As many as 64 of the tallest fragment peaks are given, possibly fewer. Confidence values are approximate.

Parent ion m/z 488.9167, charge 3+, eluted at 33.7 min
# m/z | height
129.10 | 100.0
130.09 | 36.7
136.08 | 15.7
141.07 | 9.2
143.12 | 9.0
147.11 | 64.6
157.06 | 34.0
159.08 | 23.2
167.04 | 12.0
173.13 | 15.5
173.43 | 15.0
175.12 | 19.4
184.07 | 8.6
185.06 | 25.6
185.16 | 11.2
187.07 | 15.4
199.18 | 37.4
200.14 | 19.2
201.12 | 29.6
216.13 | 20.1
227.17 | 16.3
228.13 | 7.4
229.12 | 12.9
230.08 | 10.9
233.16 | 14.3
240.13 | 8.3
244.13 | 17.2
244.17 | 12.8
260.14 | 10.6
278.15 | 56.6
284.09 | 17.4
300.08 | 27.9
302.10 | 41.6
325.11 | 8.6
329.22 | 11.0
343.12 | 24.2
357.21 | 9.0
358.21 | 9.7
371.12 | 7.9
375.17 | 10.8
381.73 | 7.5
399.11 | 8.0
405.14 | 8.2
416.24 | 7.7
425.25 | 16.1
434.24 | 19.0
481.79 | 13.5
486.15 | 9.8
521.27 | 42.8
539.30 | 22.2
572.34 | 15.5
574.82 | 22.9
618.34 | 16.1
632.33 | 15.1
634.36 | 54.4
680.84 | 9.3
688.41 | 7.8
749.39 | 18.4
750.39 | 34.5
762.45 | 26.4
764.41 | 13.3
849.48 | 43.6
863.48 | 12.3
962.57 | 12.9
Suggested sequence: SNDAN[Deamidated]LSKLSGVMK (confidence 0.98)
Molecular formula: C60H105N17O23S; Theoretical neutral mass: 1463.7290 Da; Precursor error: -0.5 ppm; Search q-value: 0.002; Residues whose order the peaks leave open: S1-N2, G11-V12
Ions assigned: y1-18 129.10; y1 147.11; y2 278.15; y6 634.36; y8 849.48; y5 521.27; internal DAN[Deamidated] 302.10; y1-17 130.09; internal LS 201.12; b3-17 300.08; y7 762.45; b2-17 185.06; internal DA-28 159.08; y11^2 574.82; y10^2 539.30; internal SK 216.13; y4 434.24; internal SGV 244.13; y8^2 425.25; internal LS-28 173.13; internal DA 187.07; y12^2 632.33; y9^2 481.79; y9 962.57; internal N[Deamidated]L 229.12; internal LSK 329.22; internal ND 230.08; internal SGVM 375.17; y2-18 260.14; b5-17 486.15; y13-17^2 680.84; internal LSGV 357.21; b2-18 184.07; b4-17 371.12; y8-18^2 416.24; y7^2 381.73

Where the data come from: Digestion of the proteins employed trypsin. Spectra from Orbitrap Fusion, fragmentation method HCD.